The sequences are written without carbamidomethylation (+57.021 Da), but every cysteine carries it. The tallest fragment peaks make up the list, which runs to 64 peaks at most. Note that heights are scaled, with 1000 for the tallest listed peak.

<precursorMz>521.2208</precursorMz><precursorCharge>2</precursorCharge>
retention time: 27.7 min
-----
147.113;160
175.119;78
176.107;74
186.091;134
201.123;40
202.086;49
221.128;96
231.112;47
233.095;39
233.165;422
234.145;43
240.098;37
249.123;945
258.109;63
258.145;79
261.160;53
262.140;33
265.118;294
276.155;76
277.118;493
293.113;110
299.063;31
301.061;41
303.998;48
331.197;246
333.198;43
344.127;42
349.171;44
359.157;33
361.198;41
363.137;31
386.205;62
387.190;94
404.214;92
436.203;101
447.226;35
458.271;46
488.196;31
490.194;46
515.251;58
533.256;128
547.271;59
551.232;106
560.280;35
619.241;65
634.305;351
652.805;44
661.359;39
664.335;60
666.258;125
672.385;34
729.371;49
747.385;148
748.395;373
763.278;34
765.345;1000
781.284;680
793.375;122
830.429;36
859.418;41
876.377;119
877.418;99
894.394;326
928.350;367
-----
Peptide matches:
- LFDDDSSDK [high]
Elemental formula: C43H64N10O20
Precursor mass error: -2.7 ppm
Intensity explained: 24%
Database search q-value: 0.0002
From protein: 17S U2 SnRNP complex component HTATSF1 (HTATSF1, A0A3Q1ML81)
Ion assignments:
- 147.11: y(1)
- 262.14: y(2)
- 349.17: y(3)
- 436.20: y(4)
- 551.23: y(5)
- 666.26: y(6)
- 781.28: y(7)
- 928.35: y(8)
- 261.16: b(2)
- 763.28: y(7)-H2O
- 233.17: a(2)
Probably co-isolated: FEMTEQEK [z=2] - y(2) 276.16, b(2) 277.12, y(3) 404.21, y(4) 533.26, y(5) 634.31, y(6) 765.35

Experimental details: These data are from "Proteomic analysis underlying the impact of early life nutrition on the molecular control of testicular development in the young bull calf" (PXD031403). Source species: Bos taurus. Sample details: material: testes parenchyma. The protease used was trypsin. For these measurements the instrument was Q Exactive and fragmentation was done by HCD.